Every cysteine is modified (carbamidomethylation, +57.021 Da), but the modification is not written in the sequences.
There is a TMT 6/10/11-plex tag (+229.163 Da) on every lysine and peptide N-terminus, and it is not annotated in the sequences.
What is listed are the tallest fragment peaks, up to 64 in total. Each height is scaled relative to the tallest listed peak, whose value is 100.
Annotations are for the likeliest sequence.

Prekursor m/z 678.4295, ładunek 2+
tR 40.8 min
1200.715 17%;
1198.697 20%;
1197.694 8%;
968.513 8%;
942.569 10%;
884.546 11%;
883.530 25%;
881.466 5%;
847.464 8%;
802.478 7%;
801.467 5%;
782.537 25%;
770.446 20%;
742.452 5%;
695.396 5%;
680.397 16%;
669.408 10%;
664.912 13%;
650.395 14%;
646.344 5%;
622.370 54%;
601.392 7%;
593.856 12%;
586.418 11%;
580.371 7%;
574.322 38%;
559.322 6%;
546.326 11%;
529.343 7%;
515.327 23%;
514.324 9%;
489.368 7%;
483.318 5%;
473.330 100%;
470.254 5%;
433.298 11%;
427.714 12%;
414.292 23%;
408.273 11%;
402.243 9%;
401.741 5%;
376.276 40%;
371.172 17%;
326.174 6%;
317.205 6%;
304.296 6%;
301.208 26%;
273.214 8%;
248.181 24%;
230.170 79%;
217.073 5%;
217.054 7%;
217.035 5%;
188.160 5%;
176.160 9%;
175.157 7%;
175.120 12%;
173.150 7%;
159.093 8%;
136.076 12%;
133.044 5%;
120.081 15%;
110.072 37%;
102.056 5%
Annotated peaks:
y1: 376.276
y2: 473.330
y3: 586.418
y5: 782.537
y6: 942.569
b1: 301.208
b2: 414.292
b3: 574.322
b5: 770.446
b6: 883.530
a1: 273.214
a3: 546.326
a5: 742.452
Imm-C(cam): 133.044
cleaved tag: 230.170
Putative IDs: {"ALCPVIPK": "99%"}
Modified residues: only the fixed ones | Chemical formula: C57[13C]8H112N12[15N]2O14S | Intensity explained: 44% | Bonds covered: 6 of 7 | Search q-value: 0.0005 | Source protein: Polyribonucleotide nucleotidyltransferase 1, mitochondrial (Pnpt1, G3V6G7) | Residues: 457-464 | Organism: Rattus norvegicus

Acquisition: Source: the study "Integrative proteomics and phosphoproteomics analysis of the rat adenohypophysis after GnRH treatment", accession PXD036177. Organism(s): Rattus norvegicus. Sample details: material: adenohypophysis; multiplexed conditions: negative control and GnRH (gonadorelin) treated. The peptides result from digestion with trypsin. Fragmentation was carried out by HCD, with Q Exactive HF as the instrument.